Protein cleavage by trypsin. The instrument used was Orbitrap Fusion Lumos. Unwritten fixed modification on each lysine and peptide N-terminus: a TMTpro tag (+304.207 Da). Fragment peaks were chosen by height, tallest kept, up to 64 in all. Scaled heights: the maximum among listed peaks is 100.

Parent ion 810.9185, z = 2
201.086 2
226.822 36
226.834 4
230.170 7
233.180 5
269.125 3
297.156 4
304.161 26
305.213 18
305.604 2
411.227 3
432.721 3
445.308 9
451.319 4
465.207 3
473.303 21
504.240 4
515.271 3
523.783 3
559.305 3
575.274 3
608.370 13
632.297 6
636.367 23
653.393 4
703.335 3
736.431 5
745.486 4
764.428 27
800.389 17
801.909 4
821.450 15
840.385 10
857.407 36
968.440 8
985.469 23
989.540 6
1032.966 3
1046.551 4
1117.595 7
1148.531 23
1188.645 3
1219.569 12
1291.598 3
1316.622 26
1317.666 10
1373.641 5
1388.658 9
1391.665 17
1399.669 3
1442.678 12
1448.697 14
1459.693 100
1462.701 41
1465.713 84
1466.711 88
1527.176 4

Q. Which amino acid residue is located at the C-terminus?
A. Arginine, i.e. R.

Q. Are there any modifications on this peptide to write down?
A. No, nothing to report.

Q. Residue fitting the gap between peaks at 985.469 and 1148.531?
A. The separation is 163.062, consistent with tyrosine (Y) at residue mass 163.063.

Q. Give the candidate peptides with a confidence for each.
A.
* PAYQGPAGAAEER, probability 99%

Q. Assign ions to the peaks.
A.
297.156,int(PAGA)
304.161,y(2)
305.213,intact tag
445.308,a(2)
473.303,b(2)
504.240,y(4)
575.274,y(5)
608.370,a(3)
632.297,y(6)
636.367,b(3)
703.335,y(7)
736.431,a(4)
764.428,b(4)
800.389,y(8)
801.909,precursor-H2O++
821.450,b(5)
840.385,y(9)-NH3
857.407,y(9)
968.440,y(10)-NH3
985.469,y(10)
989.540,b(7)
1046.551,b(8)
1117.595,b(9)
1148.531,y(11)
1219.569,y(12)
1317.666,b(11)

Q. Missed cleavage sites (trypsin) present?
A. None.

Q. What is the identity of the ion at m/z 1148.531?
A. It is y(11) at m/z 1148.531: the last 11 residues (YQGPAGAAEER), charge 1+.